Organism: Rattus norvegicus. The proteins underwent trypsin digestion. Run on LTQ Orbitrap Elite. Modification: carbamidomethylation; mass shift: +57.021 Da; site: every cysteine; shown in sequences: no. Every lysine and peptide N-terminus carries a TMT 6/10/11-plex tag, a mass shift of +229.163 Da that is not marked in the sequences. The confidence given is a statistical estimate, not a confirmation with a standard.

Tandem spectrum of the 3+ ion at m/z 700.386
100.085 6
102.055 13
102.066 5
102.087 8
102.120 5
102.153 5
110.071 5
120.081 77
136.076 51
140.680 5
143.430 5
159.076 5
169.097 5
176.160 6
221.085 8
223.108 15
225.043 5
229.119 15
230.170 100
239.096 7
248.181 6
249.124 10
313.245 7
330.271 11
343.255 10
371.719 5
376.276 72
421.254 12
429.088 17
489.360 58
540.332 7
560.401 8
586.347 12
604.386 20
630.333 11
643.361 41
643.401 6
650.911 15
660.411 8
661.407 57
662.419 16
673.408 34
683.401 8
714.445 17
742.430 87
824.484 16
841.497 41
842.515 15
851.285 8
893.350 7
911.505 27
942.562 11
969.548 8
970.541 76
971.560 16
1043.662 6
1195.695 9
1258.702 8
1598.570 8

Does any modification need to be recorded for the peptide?
No reportable modification.

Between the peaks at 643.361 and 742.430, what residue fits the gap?
Subtraction gives 99.069, which matches the residue mass of valine (V) (99.068).

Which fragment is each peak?
376.276 = y(1) +K | 489.360 = y(2) +L | 604.386 = y(3) +D | 661.407 = y(4) +G | 911.505 = y(6) +SY | 343.255 = b(1) +L | 643.361 = b(4) +NEG | 742.430 = b(5) +V | 841.497 = b(6) +V | 970.541 = b(7) +E | 643.401 = y(4)-H2O | 159.076 = internal AS | 229.119 = internal VE | 102.055 = immonium E | 120.081 = immonium F | 136.076 = immonium Y | 230.170 = intact tag

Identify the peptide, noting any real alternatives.
LNEGVVEFASYGDLK
Confidence: very strong

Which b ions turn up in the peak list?
b1, b4, b5, b6 and b7.

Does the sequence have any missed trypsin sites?
It has none.

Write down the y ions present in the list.
y1, y2, y3, y4 and y6.